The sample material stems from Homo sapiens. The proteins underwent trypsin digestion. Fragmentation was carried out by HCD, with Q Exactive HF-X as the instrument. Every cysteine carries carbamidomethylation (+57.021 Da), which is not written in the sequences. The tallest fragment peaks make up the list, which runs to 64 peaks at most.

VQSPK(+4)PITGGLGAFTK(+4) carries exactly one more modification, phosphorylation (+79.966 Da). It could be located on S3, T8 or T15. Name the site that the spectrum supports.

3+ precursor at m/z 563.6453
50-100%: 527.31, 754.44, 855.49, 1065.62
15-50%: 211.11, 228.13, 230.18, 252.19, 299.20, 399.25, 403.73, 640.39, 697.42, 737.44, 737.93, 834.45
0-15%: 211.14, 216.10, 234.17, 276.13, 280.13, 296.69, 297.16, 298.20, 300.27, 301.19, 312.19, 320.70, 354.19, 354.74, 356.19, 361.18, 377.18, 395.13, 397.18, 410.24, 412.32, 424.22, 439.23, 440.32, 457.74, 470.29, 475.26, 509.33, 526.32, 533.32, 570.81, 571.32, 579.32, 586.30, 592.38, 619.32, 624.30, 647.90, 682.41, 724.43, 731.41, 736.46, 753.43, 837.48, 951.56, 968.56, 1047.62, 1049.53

The modified site is S3, giving VQS(ph)PK(+4)PITGGLGAFTK(+4). The evidence from b7+ at 834.45, y9+ at 855.49 and y11+ at 1065.62 fits S3 and not T8. There is a fit between y7+ at 697.42, y8+ at 754.44 and y9+ at 855.49 and S3, and none between y7+ at 697.42, y8+ at 754.44 and y9+ at 855.49 and T15.

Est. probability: 0.99
Fragment assignments: {"211.11": "b2-NH3+", "211.14": "int. PI", "216.10": "int. TGG", "228.13": "b2+", "230.18": "int. PK(+4)", "234.17": "y2-H2O+", "252.19": "y2+", "276.13": "int. GAF", "297.16": "b3-H3PO4+", "312.19": "b6-H3PO4++", "320.70": "y6++", "361.18": "b6++", "377.18": "int. GAFT", "395.13": "b3+", "397.18": "int. S(ph)PK(+4)", "399.25": "y3+", "440.32": "int. PK(+4)PI", "470.29": "y4+", "527.31": "y5+", "533.32": "y11++", "624.30": "b5+", "640.39": "y6+", "647.90": "y13++", "682.41": "y14-H3PO4++", "697.42": "y7+", "731.41": "y14++", "736.46": "b7-H3PO4+", "754.44": "y8+", "834.45": "b7+", "837.48": "y9-H2O+", "855.49": "y9+", "951.56": "b10-H3PO4+", "968.56": "y10+", "1047.62": "y11-H2O+", "1049.53": "b10+", "1065.62": "y11+"}